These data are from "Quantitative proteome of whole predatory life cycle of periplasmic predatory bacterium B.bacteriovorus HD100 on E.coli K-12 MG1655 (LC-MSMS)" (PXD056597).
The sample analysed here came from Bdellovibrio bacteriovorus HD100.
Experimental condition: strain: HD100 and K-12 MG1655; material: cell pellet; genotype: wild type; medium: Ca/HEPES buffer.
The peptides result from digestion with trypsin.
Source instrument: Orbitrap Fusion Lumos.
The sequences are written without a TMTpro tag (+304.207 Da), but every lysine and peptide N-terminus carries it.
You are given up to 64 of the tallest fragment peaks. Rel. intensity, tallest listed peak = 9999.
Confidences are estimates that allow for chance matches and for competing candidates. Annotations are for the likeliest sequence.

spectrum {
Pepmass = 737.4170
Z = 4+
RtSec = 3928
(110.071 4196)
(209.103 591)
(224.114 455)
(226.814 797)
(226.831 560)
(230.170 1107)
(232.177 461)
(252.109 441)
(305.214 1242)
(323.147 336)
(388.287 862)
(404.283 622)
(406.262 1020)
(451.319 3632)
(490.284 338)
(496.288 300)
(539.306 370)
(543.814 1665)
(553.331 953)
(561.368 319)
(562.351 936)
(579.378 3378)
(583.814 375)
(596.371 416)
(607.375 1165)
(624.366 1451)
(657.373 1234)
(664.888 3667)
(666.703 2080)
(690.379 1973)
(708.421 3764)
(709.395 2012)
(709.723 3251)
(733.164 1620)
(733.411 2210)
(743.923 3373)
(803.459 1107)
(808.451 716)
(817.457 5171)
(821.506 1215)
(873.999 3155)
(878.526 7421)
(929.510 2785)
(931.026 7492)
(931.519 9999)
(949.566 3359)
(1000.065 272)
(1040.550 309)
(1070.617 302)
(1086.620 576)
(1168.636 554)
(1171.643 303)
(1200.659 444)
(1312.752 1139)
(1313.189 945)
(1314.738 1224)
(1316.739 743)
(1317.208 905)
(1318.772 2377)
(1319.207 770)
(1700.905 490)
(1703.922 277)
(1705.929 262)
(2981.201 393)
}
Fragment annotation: 451.319: y1+; 579.378: y2+; 708.421: y3+; 821.506: y4+; 878.526: y5+; 949.566: y6+; 1086.620: y7+; 543.814: y7++; 1200.659: y8+; 657.373: y9++; 406.262: b1+; 553.331: b2+; 607.375: b5++; 664.888: b6++; 743.923: b8++; 817.457: b9++; 873.999: b10++; 931.026: b11++; 666.703: b12+++; 690.379: b13+++; 709.395: b14+++; 561.368: y2-H2O+; 562.351: y2-NH3+; 808.451: b9-H2O++; 733.164: precursor-NH3++++; 209.103: internal-HA; 224.114: internal-NH-CO; 252.109: internal-NH; 323.147: internal-NHA; 110.071: H immonium; 305.214: whole tag; 733.411: precursor-NH3++++ iso1
Putative peptide: TFVEKDGTFINHAGLEQK
Match confidence: confident
Mods: only the fixed ones | Chemical formula: C115[13C]21H215N27[15N]6O38 | Calculated mass: 2945.6432 Da | Intensity explained: 67% | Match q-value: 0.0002 | Species: Bdellovibrio bacteriovorus | Neutral mass: 2945.639 Da | Stretches of unproven order: V3-K5, G7-T8